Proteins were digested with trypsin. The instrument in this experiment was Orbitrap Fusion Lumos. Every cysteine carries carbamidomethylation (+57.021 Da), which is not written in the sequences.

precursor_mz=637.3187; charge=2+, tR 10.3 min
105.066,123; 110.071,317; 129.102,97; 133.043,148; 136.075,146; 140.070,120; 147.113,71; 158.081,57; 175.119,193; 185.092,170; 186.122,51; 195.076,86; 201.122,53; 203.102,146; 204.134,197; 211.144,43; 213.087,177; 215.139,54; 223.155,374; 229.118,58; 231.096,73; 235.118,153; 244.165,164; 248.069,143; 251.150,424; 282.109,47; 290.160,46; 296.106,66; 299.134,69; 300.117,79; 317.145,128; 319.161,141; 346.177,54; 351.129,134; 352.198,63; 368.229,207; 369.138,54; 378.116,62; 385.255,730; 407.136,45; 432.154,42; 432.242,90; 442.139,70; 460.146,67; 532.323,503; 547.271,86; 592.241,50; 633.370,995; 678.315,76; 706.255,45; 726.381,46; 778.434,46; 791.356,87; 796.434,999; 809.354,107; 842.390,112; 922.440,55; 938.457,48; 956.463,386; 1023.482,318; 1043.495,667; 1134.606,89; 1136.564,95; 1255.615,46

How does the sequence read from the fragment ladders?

Precursor (2+) at m/z 637.3187: neutral mass 1272.623 Da.

For the y series, read from the C-terminus and start from water plus a proton (19.018):
y1 147.113: +128.095 = K
y2 204.134: +57.021 = G
y3 319.161: +115.027 = D
y4 432.242: +113.081 = L/I
y5 547.271: +115.029 = D
y6 678.315: +131.044 = M
y7 809.354: +131.039 = M
y8 922.440: +113.086 = L/I
y9 1023.482: +101.042 = T
y10 1136.564: +113.082 = L/I
MH+ - last y ion: 137.07 = H

b ions in order from the N-terminus, measured from a proton (1.007):
b2 251.150: +250.143 = a gap that fits H + L/I (order open)
b3 352.198: +101.048 = T
b 842.390: +490.192 = a gap, not read here

The peptide HLTIMMDIDGK is the match, with a theoretical mass of 1272.621 Da. Note that the steps do not separate L from I.

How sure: 99%
Peak assignments: b2 (251.150) | a2 (223.155) | y9 (1023.482) | imm H (110.071) | y2 (204.134) | y3 (319.161) | b7 (842.390) | y7 (809.354) | y1-H2O (129.102) | y10 (1136.564) | y4 (432.242) | y5 (547.271) | y6 (678.315) | y1 (147.113) | b3 (352.198) | internal MMD (378.116) | y8 (922.440) | internal TIM (346.177) | y2-H2O (186.122)
Probable second peptide in the scan: ETSCYTFPLR, 2+, precursor 637.30. Ions: y1 (175.119) | b2 (231.096) | y3 (385.255) | y4 (532.323) | y5 (633.370) | y6 (796.434) | y7 (956.463) | y8 (1043.495)